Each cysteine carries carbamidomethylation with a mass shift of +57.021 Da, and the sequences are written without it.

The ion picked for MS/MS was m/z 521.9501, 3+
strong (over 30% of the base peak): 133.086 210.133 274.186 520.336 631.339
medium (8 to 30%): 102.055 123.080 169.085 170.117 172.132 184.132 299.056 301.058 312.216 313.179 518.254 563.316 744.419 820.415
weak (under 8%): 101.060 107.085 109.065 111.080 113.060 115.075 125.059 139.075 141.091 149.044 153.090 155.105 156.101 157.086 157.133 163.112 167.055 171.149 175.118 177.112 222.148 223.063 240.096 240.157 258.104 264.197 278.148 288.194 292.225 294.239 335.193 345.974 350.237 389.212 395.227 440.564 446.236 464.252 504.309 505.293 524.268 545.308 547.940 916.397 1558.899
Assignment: PAPPTVEQILEDVR, probability 99%
Theoretical neutral mass: 1562.8304 Da
Mass error: -1.2 ppm
Matched intensity: 28%
Backbone bonds with an ion: 8 of 13
Protein: UPF0449 protein C19orf25 (C19orf25, Q9UFG5)
Protein's organism: Homo sapiens
Neutral mass: 1562.828 Da
Annotation: 102.055 (Imm-E), 175.118 (y(1)), 274.186 (y(2)), 389.212 (y(3)), 395.227 (internal PPTV), 446.236 (b(5)-H2O), 464.252 (b(5)), 518.254 (y(4)), 524.268 (internal PPTVE), 545.308 (b(6)-H2O), 563.316 (b(6)), 631.339 (y(5)), 744.419 (y(6)), 820.415 (b(8))

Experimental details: Sample: Homo sapiens. Experimental condition: extract: multidrug inhibitor bead kinase enrichment; method: 2 m monolithic silica-C18 column, Q Exactive. The enzyme used for digestion was trypsin. Fragmentation technique: HCD.